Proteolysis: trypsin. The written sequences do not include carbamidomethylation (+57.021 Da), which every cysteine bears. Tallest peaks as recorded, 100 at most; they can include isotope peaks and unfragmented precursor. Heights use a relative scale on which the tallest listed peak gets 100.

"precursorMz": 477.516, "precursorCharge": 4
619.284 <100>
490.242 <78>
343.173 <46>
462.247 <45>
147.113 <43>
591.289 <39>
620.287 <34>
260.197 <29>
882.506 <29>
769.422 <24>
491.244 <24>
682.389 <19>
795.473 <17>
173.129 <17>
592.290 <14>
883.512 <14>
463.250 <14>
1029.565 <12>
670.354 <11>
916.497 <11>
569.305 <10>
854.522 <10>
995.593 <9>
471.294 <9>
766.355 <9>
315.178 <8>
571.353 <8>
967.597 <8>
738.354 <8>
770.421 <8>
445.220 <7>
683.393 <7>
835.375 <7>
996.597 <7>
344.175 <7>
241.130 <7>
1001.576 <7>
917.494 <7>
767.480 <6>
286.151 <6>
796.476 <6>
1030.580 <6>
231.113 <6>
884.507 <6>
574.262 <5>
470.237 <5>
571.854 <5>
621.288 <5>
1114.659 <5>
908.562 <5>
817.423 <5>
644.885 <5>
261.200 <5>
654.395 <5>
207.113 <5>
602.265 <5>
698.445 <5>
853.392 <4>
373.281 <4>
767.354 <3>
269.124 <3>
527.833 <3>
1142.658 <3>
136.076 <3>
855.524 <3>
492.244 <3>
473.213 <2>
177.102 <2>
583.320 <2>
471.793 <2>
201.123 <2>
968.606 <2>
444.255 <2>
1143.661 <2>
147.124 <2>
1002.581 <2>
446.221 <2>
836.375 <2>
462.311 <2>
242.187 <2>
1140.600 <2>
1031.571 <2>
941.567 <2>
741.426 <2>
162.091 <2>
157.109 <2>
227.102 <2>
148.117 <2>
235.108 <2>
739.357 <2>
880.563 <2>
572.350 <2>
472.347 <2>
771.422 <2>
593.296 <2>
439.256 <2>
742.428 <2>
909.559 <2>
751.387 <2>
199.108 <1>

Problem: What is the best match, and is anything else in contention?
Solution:
1) REGFEFSISRPEVIIK (99%)

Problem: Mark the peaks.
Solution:
147.113  y1 +K
260.197  y2 +I
373.281  y3 +I
472.347  y4 +V
698.445  y6 +PE
471.294  y8++ +SR
527.833  y9++ +I
571.353  y10++ +S
644.885  y11++ +F
286.151  b2 +RE
343.173  b3 +G
490.242  b4 +F
619.284  b5 +E
766.355  b6 +F
853.392  b7 +S
242.187  y2-H2O
269.124  b2-NH3
473.213  b4-NH3
835.375  b7-H2O
315.178  a3
462.247  a4
591.289  a5
738.354  a6
173.129  int SI-CO
199.108  int PE-CO
201.123  int SI
207.113  int FS-CO
227.102  int PE
235.108  int FS
439.256  int PEVI
444.255  int SISR
470.237  int SRPE
148.117  y1 M+1
261.200  y2 M+1
344.175  b3 M+1
463.250  a4 M+1
471.793  y8++ M+1
491.244  b4 M+1
492.244  b4 M+2
571.854  y10++ M+1
592.290  a5 M+1
593.296  a5 M+2
620.287  b5 M+1
621.288  b5 M+2
739.357  a6 M+1
767.354  b6 M+1
836.375  b7-H2O M+1

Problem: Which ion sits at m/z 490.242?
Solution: Peak m/z 490.242 -> b4: the first 4 residues (REGF), charge 1+.

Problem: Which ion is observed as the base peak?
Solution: Peak at m/z 619.284, assigned b5: the first 5 residues (REGFE), charge 1+.

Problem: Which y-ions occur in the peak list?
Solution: y1, y2, y3, y4, y6, y8, y9, y10 and y11.